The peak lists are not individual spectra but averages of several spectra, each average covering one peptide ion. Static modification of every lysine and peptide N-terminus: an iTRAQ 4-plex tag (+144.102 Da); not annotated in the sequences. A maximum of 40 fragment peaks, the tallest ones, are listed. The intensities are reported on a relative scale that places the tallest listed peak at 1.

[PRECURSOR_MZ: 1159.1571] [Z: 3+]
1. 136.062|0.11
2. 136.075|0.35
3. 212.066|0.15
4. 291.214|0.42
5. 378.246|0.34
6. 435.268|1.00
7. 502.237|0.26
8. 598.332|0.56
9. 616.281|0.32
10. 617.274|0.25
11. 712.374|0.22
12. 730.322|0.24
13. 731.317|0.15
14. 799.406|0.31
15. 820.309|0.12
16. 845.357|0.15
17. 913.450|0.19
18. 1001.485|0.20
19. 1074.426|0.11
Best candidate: ENNNNNNDSTNNNSVYDYNMSNSNYGSK
How sure: 90%
Modifications: only the fixed ones
Calculated monoisotopic mass: 3474.4494 Da
Share of listed intensity explained: 85%
Bonds covered: 10 of 27
From protein: MATH and LRR domain-containing protein PFE0570w (PFE0570w, Q8I3Z1)
Residues: 8533-8560
Species: Plasmodium falciparum
Order taken from the database: E1-N3, N6-S21
Marked peaks: 291.214 y1 | 378.246 y2 | 435.268 y3 | 598.332 y4 | 712.374 y5 | 799.406 y6 | 913.450 y7 | 502.237 b3 | 616.281 b4 | 730.322 b5 | 136.075 imm(Y) | 617.274 b4 13C | 731.317 b5 13C

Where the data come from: Sample species: Plasmodium falciparum. Fragmentation was carried out by HCD.